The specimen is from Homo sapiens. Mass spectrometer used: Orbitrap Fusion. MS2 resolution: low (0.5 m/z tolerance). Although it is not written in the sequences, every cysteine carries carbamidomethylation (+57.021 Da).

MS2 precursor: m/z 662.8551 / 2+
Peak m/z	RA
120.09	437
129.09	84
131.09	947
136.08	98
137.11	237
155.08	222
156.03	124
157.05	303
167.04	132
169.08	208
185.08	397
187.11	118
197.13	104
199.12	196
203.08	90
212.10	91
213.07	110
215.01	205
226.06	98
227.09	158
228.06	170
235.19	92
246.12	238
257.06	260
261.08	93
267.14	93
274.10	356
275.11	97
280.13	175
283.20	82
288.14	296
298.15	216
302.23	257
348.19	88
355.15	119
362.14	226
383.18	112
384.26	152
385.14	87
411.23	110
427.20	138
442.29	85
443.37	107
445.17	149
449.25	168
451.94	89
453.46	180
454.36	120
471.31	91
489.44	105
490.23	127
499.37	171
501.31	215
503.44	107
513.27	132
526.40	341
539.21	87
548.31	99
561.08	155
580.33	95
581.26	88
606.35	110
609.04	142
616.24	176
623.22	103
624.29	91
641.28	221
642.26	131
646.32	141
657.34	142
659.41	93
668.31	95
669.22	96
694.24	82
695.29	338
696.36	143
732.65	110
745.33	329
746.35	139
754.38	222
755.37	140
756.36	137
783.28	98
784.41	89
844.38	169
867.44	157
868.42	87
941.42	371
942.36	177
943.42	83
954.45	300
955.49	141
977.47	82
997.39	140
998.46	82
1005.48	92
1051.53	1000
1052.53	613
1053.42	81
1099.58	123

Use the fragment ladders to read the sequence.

At charge 2+, a precursor m/z of 662.8551 gives a neutral mass of 1323.696 Da.

The y-ion series, read from the C-terminus, with a start of 19.018 (water plus a proton):
y 155.08: +136.06 = an unresolved gap
y 226.06: +70.98 = A
y 384.26: +158.20 = a gap that may be A + S, or G + T (this step gives no order)
y 513.27: +129.01 = E
y 641.28: +128.01 = K/Q
y 754.38: +113.10 = L/I
y 867.44: +113.06 = L/I
y 954.45: +87.01 = S
y 1051.53: +97.08 = P
The last y ion falls 273.17 short of MH+, which corresponds to a gap that may be C(+57.02) + L/I, or S + W (this step gives no order)

b ions, from the N-terminus, starting at a proton (1.007):
b2 274.10: +273.09 = a gap that may be C(+57.02) + L/I, or S + W (this step gives no order)
b 941.42: +667.32 = an unresolved gap
b 1099.58: +158.16 = a gap that may be A + S, or G + T (this step gives no order)
Remaining mass between the last b ion and MH+ - H2O: 207.11 = an unresolved gap

Result: {273.09}PSLL(K/Q)E{158.16}A{136.06}, incomplete where a mass is shown. Leu and Ile weigh the same, so both are written L.

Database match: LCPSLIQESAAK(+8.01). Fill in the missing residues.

The gap of 273.09 is LC(+57.02), calculated 273.115.
The gap of 158.16 is SA, calculated 158.069.
The gap of 136.06 is K(+8.01), calculated 136.109.
The whole peptide comes to 1323.695 Da, against 1323.696 measured.

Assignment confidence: 99%
Fragment ions: [(137.11, "y_1-H2O+"), (155.08, "y_1+"), (226.06, "y_2+"), (246.12, "a_2+"), (274.10, "b_2+"), (280.13, "y_3-NH3+"), (384.26, "y_4+"), (513.27, "y_5+"), (526.40, "y_10++"), (641.28, "y_6+"), (754.38, "y_7+"), (755.37, "y_7+ M+1"), (867.44, "y_8+"), (868.42, "y_8+ M+1"), (941.42, "b_8+"), (942.36, "b_8+ M+1"), (954.45, "y_9+"), (955.49, "y_9+ M+1"), (1051.53, "y_10+"), (1052.53, "y_10+ M+1"), (1099.58, "b_10+")]